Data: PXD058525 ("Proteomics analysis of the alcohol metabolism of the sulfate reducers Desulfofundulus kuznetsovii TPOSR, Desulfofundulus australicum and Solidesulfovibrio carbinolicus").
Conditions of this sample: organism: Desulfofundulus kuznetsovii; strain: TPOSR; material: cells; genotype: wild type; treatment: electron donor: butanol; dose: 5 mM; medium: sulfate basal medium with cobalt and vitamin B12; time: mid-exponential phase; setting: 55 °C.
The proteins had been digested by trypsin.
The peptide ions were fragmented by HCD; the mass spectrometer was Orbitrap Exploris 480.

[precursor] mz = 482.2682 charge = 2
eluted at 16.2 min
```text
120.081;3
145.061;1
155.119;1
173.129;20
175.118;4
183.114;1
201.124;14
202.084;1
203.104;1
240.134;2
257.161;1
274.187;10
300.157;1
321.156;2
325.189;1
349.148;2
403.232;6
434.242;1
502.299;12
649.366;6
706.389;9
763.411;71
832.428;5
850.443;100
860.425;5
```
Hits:
1. ISGGFVEVR, firm
Modifications: none
Theoretical neutral mass: 962.5185 Da
Matched intensity: 96%
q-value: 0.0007
Observed mass: 962.522 Da
Cleavage: one end was not made by the enzyme
Assigned peaks: 175.118 y1+; 274.187 y2+; 403.232 y3+; 502.299 y4+; 649.366 y5+; 325.189 y5++; 706.389 y6+; 763.411 y7+; 850.443 y8+; 201.124 b2+; 257.161 y2-NH3+; 832.428 y8-H2O+; 183.114 b2-H2O+; 240.134 b3-H2O+; 173.129 a2+; 145.061 int SG; 202.084 int SGG; 349.148 int SGGF; 120.081 imm(F)